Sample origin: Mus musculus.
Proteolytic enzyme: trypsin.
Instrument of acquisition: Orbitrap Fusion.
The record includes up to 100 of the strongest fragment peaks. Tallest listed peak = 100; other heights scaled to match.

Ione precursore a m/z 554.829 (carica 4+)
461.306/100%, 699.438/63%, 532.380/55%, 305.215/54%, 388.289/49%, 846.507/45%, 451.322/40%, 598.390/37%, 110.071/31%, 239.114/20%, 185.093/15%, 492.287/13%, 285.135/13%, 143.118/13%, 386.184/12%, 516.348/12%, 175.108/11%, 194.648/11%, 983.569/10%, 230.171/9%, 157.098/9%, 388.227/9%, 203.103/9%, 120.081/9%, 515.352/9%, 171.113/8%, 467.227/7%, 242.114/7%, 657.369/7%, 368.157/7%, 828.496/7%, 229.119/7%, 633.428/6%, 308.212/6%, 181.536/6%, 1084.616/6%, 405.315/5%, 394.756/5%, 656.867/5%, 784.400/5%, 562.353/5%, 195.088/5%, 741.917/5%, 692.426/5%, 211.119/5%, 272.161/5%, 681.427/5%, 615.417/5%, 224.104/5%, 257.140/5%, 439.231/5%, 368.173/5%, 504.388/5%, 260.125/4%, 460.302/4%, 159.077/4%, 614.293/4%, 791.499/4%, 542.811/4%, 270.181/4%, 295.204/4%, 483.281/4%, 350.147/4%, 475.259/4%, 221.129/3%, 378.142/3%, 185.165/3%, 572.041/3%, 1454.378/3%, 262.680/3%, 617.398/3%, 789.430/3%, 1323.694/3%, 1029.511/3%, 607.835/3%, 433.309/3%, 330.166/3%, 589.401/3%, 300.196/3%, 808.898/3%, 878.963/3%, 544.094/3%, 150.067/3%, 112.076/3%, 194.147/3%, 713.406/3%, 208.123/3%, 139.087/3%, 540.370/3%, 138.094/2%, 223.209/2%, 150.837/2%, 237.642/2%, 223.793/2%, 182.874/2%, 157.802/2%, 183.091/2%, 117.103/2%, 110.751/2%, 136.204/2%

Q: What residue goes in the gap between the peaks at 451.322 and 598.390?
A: The two peaks differ by 147.068; this matches phenylalanine (F), residue mass 147.068.

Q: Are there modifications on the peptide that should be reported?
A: Yes. What should be reported: a TMTpro tag on K2 and a TMTpro tag on K14.

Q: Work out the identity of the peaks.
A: 451.322 = y1 +K[TMTpro] | 598.390 = y2 +F | 699.438 = y3 +T | 846.507 = y4 +F | 983.569 = y5 +H | 492.287 = y5++ | 1084.616 = y6 +T | 542.811 = y6++ | 656.867 = y8++ +VE | 713.406 = y9++ +I | 741.917 = y10++ +G | 532.380 = b2 +VK[TMTpro] | 633.428 = b3 +T | 791.499 = b5 +TG | 433.309 = y1-H2O | 681.427 = y3-H2O | 828.496 = y4-H2O | 483.281 = y5-H2O++ | 515.352 = b2-NH3 | 615.417 = b3-H2O | 308.212 = b3-H2O++ | 504.388 = a2 | 242.114 = internal TTG-H2O | 260.125 = internal TTG | 270.181 = internal GIV | 272.161 = internal TGI | 330.166 = internal VET | 350.147 = internal ETH-H2O | 368.157 = internal ETH | 368.173 = internal THF-H2O | 386.184 = internal THF | 467.227 = internal VETH | 692.426 = internal K[TMTpro]TTG | 110.071 = imm(H) | 120.081 = imm(F) | 305.215 = whole tag | 657.369 = y8++ iso1

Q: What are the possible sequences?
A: VK[TMTpro]TTGIVETHFTFK[TMTpro]
Estimated confidence: near certain, 99%

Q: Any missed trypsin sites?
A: 1, located after K2.

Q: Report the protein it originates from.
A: Guanine nucleotide-binding protein G(i) subunit alpha-3 (Gnai3, Q9DC51), residues 179 to 192; the same sequence is also encoded elsewhere (other genes: 3).